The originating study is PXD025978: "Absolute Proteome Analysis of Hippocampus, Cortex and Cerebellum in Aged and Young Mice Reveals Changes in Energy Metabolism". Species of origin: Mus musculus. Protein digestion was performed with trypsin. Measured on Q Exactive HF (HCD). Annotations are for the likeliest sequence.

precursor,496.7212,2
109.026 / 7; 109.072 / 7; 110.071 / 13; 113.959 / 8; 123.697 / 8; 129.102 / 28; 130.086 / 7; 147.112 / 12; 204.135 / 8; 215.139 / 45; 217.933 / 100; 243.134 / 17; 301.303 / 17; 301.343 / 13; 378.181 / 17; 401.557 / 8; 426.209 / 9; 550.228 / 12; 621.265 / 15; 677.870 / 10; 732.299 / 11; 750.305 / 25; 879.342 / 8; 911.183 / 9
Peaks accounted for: y1 (147.112), y4 (378.181), y6 (550.228), y7 (621.265), y8 (750.305), y9 (879.342), b2 (243.134), y1-H2O (129.102), y1-NH3 (130.086), y8-H2O (732.299), a2 (215.139)
Plausible peptides:
- LEEAGDGCAK 99%
Chemical formula: C39H65N11O17S
Precursor error: -0.2 ppm
Intensity explained: 48%
Cleavages seen: 6 of 9
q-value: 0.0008
Measured neutral mass: 991.428 Da